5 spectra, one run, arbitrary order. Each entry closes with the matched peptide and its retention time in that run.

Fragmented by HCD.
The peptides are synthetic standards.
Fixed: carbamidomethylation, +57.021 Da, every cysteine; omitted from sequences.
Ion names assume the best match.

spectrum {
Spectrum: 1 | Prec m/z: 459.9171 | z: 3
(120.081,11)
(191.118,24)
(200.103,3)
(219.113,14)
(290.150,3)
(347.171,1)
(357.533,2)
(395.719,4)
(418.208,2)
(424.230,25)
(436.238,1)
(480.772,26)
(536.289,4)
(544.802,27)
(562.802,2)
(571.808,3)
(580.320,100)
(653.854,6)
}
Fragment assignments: {"y7²⁺": 395.72, "y8²⁺": 424.23, "y9²⁺": 480.77, "y10²⁺": 544.80, "y11²⁺": 580.32, "y12²⁺": 653.85, "y12³⁺": 436.24, "b2": 219.11, "b3": 290.15, "b4": 418.21, "y10-NH3²⁺": 536.29, "y11-NH3²⁺": 571.81, "a2": 191.12, "AQ internal": 200.10, "FAQ internal": 347.17, "imm F": 120.08}
First choice: AFAQIGPARSGFR (almost certain)
Recorded at 29.7 min

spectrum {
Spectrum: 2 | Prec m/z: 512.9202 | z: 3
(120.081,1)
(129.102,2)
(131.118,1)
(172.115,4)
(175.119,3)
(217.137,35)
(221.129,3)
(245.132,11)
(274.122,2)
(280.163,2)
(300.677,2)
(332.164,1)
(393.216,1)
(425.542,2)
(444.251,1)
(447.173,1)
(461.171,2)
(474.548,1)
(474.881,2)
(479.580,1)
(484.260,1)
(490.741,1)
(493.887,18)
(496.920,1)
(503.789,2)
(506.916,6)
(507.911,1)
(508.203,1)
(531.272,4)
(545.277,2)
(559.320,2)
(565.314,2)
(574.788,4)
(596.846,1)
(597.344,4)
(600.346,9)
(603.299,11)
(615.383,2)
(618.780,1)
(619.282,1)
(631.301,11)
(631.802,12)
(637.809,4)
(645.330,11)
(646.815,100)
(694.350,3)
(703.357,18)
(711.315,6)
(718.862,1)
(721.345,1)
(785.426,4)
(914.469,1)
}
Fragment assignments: {"y1": 175.12, "y5": 600.35, "y5²⁺": 300.68, "y7": 785.43, "y7²⁺": 393.22, "y8": 914.47, "y9²⁺": 531.27, "y10²⁺": 574.79, "y11²⁺": 603.30, "y12²⁺": 646.82, "y13²⁺": 703.36, "b2": 245.13, "b3": 332.16, "y12-H2O²⁺": 637.81, "y13-H2O²⁺": 694.35, "a2": 217.14, "precursor-H2O³⁺": 506.92, "imm F": 120.08}
First choice: MLSGSFEGQPAKER (almost certain)
Recorded at 24.1 min

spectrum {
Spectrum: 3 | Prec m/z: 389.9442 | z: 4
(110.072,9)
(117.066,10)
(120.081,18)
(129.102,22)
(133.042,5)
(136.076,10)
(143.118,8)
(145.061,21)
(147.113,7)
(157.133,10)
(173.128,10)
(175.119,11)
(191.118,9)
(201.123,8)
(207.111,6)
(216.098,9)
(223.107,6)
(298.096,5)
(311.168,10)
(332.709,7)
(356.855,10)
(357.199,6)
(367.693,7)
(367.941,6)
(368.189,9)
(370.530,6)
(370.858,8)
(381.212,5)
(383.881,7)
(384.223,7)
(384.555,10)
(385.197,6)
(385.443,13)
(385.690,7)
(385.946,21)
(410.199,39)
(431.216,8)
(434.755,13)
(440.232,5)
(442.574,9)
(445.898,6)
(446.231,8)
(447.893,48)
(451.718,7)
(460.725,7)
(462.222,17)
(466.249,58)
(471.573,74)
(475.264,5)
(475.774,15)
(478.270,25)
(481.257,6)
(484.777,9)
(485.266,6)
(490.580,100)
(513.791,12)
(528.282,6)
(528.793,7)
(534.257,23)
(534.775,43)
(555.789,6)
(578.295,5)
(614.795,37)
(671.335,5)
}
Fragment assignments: {"y1": 175.12, "y5²⁺": 368.19, "y7²⁺": 466.25, "y7³⁺": 311.17, "y8²⁺": 534.78, "y8³⁺": 356.86, "y9²⁺": 614.80, "y9³⁺": 410.20, "y10²⁺": 671.34, "y10³⁺": 447.89, "y11³⁺": 471.57, "y12³⁺": 490.58, "b2": 145.06, "b3": 216.10, "a2": 117.07, "precursor-H2O⁴⁺": 385.44, "precursor-NH3⁴⁺": 385.69, "CH internal": 298.10, "HPVF internal": 481.26, "imm H": 110.07, "imm F": 120.08, "imm C(cam)": 133.04}
First choice: SGAICHPVFCPRR (almost certain)
Recorded at 22.2 min

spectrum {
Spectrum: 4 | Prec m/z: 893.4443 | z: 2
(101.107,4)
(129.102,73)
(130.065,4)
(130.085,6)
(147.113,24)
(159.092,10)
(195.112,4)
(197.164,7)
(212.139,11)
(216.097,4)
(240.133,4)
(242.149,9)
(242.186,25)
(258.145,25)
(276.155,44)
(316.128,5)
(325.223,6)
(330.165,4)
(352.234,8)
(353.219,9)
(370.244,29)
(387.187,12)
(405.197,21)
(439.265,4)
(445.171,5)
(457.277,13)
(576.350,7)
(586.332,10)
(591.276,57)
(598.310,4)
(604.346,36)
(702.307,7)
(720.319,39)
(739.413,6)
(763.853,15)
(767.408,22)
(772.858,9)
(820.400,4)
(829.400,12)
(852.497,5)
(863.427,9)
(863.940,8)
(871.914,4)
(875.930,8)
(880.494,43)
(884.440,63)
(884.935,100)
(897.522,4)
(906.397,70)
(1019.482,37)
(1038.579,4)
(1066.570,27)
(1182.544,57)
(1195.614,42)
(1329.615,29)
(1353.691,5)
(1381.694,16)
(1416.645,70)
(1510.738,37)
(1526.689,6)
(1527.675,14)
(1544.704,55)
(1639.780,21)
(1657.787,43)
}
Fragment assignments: {"y1": 147.11, "y2": 276.16, "y3": 405.20, "y4": 591.28, "y5": 720.32, "y6": 906.40, "y7": 1019.48, "y8": 1182.54, "y9": 1329.62, "y10": 1416.65, "y11": 1544.70, "y11²⁺": 772.86, "y12": 1657.79, "y12²⁺": 829.40, "b2": 242.19, "b3": 370.24, "b4": 457.28, "b5": 604.35, "b6": 767.41, "b7": 880.49, "b8": 1066.57, "b9": 1195.61, "b9²⁺": 598.31, "b10": 1381.69, "b11": 1510.74, "b12": 1639.78, "b12²⁺": 820.40, "y1-H2O": 129.10, "y1-NH3": 130.09, "y2-H2O": 258.15, "y3-H2O": 387.19, "y5-H2O": 702.31, "y11-H2O": 1526.69, "y11-NH3": 1527.68, "y11-H2O²⁺": 763.85, "b3-H2O": 352.23, "b3-NH3": 353.22, "b4-H2O": 439.27, "b5-H2O": 586.33, "a1": 101.11, "a5": 576.35, "a6": 739.41, "a7": 852.50, "a8": 1038.58, "a10": 1353.69, "precursor-H2O²⁺": 884.44, "precursor-NH3²⁺": 884.94, "QS internal": 216.10, "LQ internal": 242.15, "WE internal": 316.13, "EWE internal": 445.17, "imm W": 159.09}
First choice: KLQSFYLWEWEEK (almost certain)
Recorded at 46.9 min

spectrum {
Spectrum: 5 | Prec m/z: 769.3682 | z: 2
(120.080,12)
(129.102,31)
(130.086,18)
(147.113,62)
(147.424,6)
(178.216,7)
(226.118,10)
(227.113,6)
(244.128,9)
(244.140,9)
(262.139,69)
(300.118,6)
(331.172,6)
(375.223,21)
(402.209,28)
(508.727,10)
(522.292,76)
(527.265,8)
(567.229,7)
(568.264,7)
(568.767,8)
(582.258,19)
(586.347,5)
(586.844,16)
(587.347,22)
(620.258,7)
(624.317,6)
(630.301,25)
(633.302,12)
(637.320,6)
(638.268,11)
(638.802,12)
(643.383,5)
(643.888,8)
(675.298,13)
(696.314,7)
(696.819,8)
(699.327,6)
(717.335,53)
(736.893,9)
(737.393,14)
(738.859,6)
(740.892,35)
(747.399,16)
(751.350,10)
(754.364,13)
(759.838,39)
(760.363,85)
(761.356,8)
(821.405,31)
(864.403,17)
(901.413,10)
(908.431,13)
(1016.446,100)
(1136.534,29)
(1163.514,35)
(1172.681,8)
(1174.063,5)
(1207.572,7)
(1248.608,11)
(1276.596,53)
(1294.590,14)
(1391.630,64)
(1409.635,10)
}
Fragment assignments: {"y1": 147.11, "y2": 262.14, "y3": 375.22, "y4": 522.29, "y5": 637.32, "y7": 821.41, "y8": 908.43, "y10": 1136.53, "y10²⁺": 568.77, "y11": 1207.57, "y12": 1294.59, "b2": 244.14, "b3": 331.17, "b4": 402.21, "b6": 630.30, "b7": 717.34, "b9": 901.41, "b10": 1016.45, "b10²⁺": 508.73, "b11": 1163.51, "b11²⁺": 582.26, "b12": 1276.60, "b12²⁺": 638.80, "b13": 1391.63, "b13²⁺": 696.31, "y1-H2O": 129.10, "y1-NH3": 130.09, "y2-H2O": 244.13, "b2-NH3": 227.11, "b7-H2O": 699.33, "a12": 1248.61, "precursor-H2O²⁺": 760.36, "PSD internal": 300.12, "PSDFLD internal": 675.30, "imm F": 120.08, "b13²⁺ 13C": 696.82}
First choice: SRSAPMSPSDFLDK (almost certain)
Recorded at 35.0 min